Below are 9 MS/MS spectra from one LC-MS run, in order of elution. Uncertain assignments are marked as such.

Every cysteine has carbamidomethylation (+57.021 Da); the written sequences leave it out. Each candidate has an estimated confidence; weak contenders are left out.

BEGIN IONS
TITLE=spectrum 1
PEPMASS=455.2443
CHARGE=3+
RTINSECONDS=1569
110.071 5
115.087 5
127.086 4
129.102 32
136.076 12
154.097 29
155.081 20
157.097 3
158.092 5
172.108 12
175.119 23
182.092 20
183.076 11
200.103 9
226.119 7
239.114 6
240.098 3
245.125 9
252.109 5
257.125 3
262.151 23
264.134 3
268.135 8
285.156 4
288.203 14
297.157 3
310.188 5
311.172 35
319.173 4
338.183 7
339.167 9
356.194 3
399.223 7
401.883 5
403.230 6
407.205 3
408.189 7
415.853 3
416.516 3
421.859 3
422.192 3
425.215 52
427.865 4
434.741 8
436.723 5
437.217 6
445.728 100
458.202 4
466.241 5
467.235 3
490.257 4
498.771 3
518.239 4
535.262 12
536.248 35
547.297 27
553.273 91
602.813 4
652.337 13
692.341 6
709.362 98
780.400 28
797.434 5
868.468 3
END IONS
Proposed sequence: AAQPQAPSAGGRPR, 0.90
Identified fragments: 547.297 [y11++], 175.119 [y1], 434.741 [y9++], 399.223 [y8++], 158.092 [y1-NH3], 115.087 [a2], 797.434 [y8], 490.257 [y10-NH3++], 602.813 [y12-NH3++], 498.771 [y10++], 868.468 [y9]
Likely interfering peptide: QAGVQYSR (2+, m/z 454.73): 200.103 [b2], 257.125 [b3], 262.151 [y2], 356.194 [b4], 425.215 [y3], 553.273 [y4], 652.337 [y5], 709.362 [y6], 780.400 [y7]

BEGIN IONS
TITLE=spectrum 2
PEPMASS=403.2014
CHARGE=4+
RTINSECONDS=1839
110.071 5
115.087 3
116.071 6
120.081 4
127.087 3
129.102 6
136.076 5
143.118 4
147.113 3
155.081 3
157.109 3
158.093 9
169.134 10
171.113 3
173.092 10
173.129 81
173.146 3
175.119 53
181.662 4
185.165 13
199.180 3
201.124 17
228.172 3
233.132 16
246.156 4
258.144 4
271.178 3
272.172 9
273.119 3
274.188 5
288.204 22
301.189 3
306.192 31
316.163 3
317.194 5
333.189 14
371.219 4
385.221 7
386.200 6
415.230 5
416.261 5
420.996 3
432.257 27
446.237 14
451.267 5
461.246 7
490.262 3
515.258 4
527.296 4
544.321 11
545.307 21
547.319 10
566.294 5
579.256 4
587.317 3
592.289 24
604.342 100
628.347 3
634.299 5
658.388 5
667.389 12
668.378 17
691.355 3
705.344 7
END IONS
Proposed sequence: QAAAHHQQTADYLR, 0.90
Identified fragments: 175.119 [y1], 288.204 [y2], 158.093 [y1-NH3], 566.294 [y4], 136.076 [imm(Y)], 451.267 [y3], 110.071 [imm(H)], 271.178 [y2-NH3], 157.109 [y1-H2O]
Likely interfering peptide: M[+15.9949]LVEAAR (2+, m/z 403.22): 246.156 [y2], 317.194 [y3], 446.237 [y4], 545.307 [y5], 658.388 [y6]

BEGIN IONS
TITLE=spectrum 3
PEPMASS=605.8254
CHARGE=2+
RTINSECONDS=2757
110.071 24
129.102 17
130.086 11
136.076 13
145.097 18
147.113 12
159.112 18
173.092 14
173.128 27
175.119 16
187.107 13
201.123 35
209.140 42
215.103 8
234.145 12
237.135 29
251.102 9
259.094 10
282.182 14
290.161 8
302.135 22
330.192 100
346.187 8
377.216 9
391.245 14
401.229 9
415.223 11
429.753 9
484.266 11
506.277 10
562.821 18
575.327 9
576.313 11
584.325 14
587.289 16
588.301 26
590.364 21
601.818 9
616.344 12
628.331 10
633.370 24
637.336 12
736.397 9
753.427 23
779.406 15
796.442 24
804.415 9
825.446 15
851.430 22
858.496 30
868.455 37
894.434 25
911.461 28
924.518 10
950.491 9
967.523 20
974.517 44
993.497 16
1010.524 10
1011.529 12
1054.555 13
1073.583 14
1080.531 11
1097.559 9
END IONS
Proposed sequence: HVAVDLSAEAAK, 0.90
Identified fragments: 974.517 [y10], 209.140 [a2], 201.123 [y2-NH3], 237.135 [b2], 110.071 [imm(H)], 129.102 [y1-H2O], 993.497 [b10], 1073.583 [y11], 147.113 [y1], 130.086 [y1-NH3], 804.415 [y8], 290.161 [b3-H2O]

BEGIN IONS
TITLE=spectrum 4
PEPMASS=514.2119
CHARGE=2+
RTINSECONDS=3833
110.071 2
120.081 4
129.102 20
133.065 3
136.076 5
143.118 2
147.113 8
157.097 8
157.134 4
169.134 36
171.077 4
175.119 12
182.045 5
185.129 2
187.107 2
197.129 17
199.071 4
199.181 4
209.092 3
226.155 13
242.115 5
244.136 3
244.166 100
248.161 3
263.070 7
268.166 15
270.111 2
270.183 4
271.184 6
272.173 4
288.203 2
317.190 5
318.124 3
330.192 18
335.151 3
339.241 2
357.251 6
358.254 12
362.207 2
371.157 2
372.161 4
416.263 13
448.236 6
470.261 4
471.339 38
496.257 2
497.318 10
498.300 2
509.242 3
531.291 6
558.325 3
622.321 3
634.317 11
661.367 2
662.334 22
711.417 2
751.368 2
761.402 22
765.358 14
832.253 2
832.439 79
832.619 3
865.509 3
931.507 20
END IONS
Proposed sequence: DM[+15.9949]MWICR, 0.90
Identified fragments: 765.358 [y5], 175.119 [y1], 634.317 [y4], 263.070 [b2], 448.236 [y3], 199.071 [b2-CH4SO], 335.151 [y2], 318.124 [y2-NH3]

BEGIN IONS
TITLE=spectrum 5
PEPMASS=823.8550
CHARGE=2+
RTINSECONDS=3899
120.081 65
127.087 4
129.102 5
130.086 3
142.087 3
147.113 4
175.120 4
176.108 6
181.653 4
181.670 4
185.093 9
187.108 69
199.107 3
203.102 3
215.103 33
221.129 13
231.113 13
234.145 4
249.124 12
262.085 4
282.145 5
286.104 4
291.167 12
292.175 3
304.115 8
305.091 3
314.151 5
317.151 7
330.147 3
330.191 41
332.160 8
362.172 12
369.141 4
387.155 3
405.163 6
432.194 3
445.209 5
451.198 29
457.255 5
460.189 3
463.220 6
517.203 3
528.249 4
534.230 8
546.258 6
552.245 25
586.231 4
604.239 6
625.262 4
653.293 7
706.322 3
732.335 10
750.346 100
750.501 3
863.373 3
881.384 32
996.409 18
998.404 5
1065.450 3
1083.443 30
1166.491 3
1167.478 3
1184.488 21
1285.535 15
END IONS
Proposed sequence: DVFTTSDMPTTCGSK, 0.99
Identified fragments: 750.346 [y7], 187.108 [a2], 120.081 [imm(F)], 215.103 [b2], 881.384 [y8], 1083.443 [y10], 451.198 [y4], 552.245 [y5], 1184.488 [y11], 996.409 [y9], 1285.535 [y12], 231.113 [int FT-H2O], 221.129 [int FT-CO], 362.172 [b3], 291.167 [y3], 249.124 [int FT], 732.335 [y7-H2O], 185.093 [int TT-H2O], 304.115 [int TSD], 534.230 [y5-H2O], 653.293 [y6], 463.220 [b4], 604.239 [int PTTCGS], 405.163 [int TTSD], 546.258 [b5-H2O], 129.102 [y1-H2O], 445.209 [b4-H2O], 147.113 [y1], 234.145 [y2], 286.104 [int TSD-H2O], 262.085 [int TC], 199.107 [int PT], 460.189 [int PTTC], 863.373 [y8-H2O], 432.194 [y8-H2O++], 330.147 [int MPT], 130.086 [y1-NH3], 1166.491 [y11-H2O], 1167.478 [y11-NH3], 203.102 [int TT], 305.091 [int CGS]

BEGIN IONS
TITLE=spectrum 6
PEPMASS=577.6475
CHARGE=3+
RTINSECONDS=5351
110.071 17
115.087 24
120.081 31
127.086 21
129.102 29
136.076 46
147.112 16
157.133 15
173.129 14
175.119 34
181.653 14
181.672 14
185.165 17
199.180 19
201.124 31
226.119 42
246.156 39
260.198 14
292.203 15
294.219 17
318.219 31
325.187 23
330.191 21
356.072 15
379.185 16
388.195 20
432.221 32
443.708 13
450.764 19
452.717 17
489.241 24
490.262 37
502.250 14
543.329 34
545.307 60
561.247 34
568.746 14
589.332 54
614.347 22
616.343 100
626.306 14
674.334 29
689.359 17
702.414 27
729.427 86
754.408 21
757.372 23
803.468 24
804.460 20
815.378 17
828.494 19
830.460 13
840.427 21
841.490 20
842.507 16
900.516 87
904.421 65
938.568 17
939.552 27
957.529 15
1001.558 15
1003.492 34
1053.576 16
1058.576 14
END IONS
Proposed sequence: LVGITSDIGSVTVAGDAR, 0.60 or something unlisted, 0.40
Identified fragments: 246.156 [y2], 175.119 [y1], 489.241 [y5], 185.165 [a2], 689.359 [y7]
Likely interfering peptide: M[+15.9949]RQEITEVIALQER (3+, m/z 577.97): 432.221 [y3], 545.307 [y4], 561.247 [b4], 616.343 [y5], 674.334 [b5], 729.427 [y6], 828.494 [y7], 904.421 [b7], 1003.492 [b8]

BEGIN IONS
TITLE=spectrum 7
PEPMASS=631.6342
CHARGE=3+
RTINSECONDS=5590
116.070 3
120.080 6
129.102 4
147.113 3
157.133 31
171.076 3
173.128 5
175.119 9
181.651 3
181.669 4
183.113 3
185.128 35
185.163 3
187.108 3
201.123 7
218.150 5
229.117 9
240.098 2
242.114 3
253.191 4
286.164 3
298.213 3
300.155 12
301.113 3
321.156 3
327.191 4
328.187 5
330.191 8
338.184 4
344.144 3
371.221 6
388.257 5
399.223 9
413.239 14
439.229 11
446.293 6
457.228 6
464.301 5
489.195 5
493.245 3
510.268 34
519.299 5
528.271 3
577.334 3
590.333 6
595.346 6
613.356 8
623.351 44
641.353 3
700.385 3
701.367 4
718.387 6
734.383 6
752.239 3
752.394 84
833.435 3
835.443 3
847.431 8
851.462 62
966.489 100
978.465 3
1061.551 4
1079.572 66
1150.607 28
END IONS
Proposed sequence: STANDIQANMEQAMGIAK, 0.90
Identified fragments: 847.431 [y8], 201.123 [y2-NH3], 718.387 [y7], 590.333 [y6], 388.257 [y4], 519.299 [y5], 489.195 [b5], 218.150 [y2], 129.102 [y1-H2O], 701.367 [y7-NH3], 171.076 [b2-H2O], 978.465 [y9], 147.113 [y1], 242.114 [b3-H2O]
Likely interfering peptide: LALDVEIATYR (2+, m/z 632.35): 175.119 [y1], 185.128 [b2], 298.213 [b3], 338.184 [y2], 413.239 [b4], 439.229 [y3], 510.268 [y4], 623.351 [y5], 641.353 [b6], 752.394 [y6], 851.462 [y7], 966.489 [y8], 1079.572 [y9], 1150.607 [y10]

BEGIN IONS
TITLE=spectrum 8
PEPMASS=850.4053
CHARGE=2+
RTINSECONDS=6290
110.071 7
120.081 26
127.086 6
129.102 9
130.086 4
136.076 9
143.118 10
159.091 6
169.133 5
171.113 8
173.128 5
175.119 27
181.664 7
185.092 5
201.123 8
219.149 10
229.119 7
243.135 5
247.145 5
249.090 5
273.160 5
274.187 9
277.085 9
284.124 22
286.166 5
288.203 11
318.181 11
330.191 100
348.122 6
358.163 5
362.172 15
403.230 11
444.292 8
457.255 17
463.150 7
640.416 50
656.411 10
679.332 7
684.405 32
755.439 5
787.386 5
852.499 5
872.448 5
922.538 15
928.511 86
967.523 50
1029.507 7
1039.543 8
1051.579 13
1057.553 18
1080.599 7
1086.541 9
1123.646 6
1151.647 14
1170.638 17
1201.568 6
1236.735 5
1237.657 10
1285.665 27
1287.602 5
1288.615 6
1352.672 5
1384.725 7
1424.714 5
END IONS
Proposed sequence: M[+15.9949]EADWEASYLLSLR, 0.90
Identified fragments: 175.119 [y1], 284.124 [b3-CH4SO], 922.538 [y8], 1051.579 [y9], 288.203 [y2], 1237.657 [y10], 277.085 [b2], 136.076 [imm(Y)], 463.150 [b4], 159.091 [imm(W)], 348.122 [b3], 249.090 [a2]
Likely interfering peptide: RVEVSLPADLALSNGGGCDPVGVIR (3+, m/z 851.12): 444.292 [y4], 640.416 [y6], 684.405 [b6], 755.439 [y7], 852.499 [b8], 967.523 [b9], 1080.599 [b10], 1086.541 [y11], 1151.647 [b11], 1287.602 [y13]

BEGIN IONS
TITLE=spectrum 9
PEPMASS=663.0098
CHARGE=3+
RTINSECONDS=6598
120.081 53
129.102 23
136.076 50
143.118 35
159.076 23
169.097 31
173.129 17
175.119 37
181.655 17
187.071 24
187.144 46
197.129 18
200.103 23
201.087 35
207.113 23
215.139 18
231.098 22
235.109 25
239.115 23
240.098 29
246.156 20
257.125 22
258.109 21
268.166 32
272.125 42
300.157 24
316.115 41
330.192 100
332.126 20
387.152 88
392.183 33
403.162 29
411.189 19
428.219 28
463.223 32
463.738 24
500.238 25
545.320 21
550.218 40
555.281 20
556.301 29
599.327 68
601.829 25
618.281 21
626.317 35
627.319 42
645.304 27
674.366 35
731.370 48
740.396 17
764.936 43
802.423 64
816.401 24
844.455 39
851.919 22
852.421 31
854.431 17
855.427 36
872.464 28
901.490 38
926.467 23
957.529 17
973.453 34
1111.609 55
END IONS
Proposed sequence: LTGTVADAEDIVQEAWLR, 0.90
Identified fragments: 802.423 [y6], 187.144 [a2], 901.490 [y7], 175.119 [y1], 674.366 [y5], 973.453 [b10], 556.301 [y9-H2O++], 545.320 [y4], 197.129 [b2-H2O], 215.139 [b2]

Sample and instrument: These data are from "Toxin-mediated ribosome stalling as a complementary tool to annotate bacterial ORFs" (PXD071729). The sample comes from Mycobacterium tuberculosis H37Rv. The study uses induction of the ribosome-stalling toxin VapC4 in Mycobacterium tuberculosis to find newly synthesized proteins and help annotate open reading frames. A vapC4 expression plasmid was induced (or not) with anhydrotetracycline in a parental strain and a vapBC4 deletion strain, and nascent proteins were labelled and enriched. The protein sample was treated with trypsin for digestion. Instrument of acquisition: Orbitrap Eclipse.